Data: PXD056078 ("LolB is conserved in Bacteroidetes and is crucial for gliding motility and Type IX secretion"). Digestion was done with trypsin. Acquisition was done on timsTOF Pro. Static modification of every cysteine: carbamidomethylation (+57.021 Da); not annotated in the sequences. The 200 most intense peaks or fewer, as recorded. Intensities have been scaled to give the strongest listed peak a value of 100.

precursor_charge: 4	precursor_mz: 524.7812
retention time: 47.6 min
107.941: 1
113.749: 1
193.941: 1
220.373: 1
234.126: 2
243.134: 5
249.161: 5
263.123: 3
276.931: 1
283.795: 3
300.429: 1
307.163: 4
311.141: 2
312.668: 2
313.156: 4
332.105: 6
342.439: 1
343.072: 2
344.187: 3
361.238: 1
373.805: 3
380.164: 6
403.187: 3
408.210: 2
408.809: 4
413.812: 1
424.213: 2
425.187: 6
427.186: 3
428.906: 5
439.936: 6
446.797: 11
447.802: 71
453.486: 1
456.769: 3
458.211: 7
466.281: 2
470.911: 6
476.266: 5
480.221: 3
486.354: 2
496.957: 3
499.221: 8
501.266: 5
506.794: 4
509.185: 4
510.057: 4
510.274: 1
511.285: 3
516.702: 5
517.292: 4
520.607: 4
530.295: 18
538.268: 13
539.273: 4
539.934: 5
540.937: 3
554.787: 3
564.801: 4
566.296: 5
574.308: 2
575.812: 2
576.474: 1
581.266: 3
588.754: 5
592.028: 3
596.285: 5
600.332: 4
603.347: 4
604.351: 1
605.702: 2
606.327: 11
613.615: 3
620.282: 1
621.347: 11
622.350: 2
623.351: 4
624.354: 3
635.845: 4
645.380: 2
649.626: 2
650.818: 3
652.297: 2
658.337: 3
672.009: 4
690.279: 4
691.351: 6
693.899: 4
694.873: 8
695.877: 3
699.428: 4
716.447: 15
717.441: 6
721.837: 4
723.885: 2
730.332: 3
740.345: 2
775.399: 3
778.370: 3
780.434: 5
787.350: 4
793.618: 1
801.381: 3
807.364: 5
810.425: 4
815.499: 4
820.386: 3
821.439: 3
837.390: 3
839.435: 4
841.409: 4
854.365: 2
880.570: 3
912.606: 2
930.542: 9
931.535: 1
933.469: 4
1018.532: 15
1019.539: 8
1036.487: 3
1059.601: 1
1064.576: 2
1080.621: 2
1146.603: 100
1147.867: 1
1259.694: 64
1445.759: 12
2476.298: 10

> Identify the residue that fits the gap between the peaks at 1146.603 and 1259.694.
The gap equals 113.091 and corresponds to leucine or isoleucine (L/I), which has a residue mass of 113.084.

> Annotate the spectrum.
y5 = 603.347; y6 = 716.447; y7 = 815.499; y8 = 930.542; y9^2 = 530.295; y10 = 1146.603; y11 = 1259.694; y12^2 = 694.873; y13 = 1445.759; b4 = 538.268; y6-NH3 = 699.428; y8-H2O^2 = 456.769; y10-H2O^2 = 564.801; y11-H2O^2 = 621.347; b6-NH3 = 691.351; b7-NH3 = 820.386; b8-NH3 = 933.469; a2 = 249.161; a4 = 510.274; int(EI) = 243.134; int(YF) = 311.141; b4 isotope = 539.273; y5 isotope = 604.351

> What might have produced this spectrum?
IYFNLGEISEDVLKDGRK - almost certain